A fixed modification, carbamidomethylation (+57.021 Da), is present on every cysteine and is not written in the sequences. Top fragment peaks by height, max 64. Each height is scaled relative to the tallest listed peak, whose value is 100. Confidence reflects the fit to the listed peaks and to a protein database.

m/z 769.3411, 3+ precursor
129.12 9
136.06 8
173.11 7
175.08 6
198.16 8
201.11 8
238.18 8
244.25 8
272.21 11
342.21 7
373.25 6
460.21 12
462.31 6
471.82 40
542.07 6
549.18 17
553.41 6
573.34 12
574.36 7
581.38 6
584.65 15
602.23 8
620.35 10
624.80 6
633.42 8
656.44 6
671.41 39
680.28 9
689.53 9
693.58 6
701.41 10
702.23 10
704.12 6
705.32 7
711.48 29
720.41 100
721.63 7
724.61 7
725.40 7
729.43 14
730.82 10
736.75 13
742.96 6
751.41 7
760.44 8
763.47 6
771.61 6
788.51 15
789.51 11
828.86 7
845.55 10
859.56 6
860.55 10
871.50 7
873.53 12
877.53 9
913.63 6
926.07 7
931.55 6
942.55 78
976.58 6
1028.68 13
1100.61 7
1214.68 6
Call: S[Phospho]KS[Phospho]PASTSSVNGTPGSQLSTPR
Match confidence: 0.50
Other contenders: SKS[Phospho]PAS[Phospho]TSSVNGTPGSQLSTPR (prob. 0.10); S[Phospho]KSPAS[Phospho]TSSVNGTPGSQLSTPR (prob. 0.05); SKS[Phospho]PASTS[Phospho]SVNGTPGSQLSTPR (prob. 0.05); something else (prob. 0.30)
Matched peaks, assuming the first:
ion	m/z
y1 +R	175.08
y2 +P	272.21
y3 +T	373.25
y4 +S	460.21
y5 +L	573.34
y6 +Q	701.41
y7 +S	788.51
y8 +G	845.55
y9 +P	942.55
y9++	471.82
y11 +GT	1100.61
y12 +N	1214.68
y19-H2O++	913.63
b2-H3PO4	198.16
b4-H3PO4	462.31
b6-H3PO4	620.35
p-H3PO4+++	736.75

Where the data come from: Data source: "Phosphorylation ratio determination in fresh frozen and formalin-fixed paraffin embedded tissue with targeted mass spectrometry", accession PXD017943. Taxon: Homo sapiens. Instrument = Orbitrap Fusion Lumos. Expect fragment mass errors of up to 0.5 m/z.